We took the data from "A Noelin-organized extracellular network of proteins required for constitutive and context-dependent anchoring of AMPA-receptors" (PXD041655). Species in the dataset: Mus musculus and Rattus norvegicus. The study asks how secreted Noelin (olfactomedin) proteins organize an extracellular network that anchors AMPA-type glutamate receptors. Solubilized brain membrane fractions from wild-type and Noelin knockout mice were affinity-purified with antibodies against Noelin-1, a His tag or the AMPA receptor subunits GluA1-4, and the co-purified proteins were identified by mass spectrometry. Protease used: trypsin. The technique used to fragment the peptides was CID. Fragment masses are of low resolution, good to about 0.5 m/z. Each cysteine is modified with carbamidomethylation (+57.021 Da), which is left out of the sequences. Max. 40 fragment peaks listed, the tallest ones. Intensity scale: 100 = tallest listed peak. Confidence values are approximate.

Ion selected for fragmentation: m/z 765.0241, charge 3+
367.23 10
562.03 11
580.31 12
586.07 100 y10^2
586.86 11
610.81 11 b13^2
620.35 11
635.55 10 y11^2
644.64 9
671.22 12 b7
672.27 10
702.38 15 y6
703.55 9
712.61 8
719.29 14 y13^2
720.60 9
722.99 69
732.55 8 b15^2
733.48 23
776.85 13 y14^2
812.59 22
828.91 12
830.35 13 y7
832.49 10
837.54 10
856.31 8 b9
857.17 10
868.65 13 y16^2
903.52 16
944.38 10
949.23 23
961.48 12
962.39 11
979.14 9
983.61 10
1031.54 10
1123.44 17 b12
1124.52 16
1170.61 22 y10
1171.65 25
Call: GN(-17.03)AGDCLANPAVPWGQGVEIER
Chance of being right: 35%
Alternatives: another sequence or form (65%)
Neutral mass: 2292.050 Da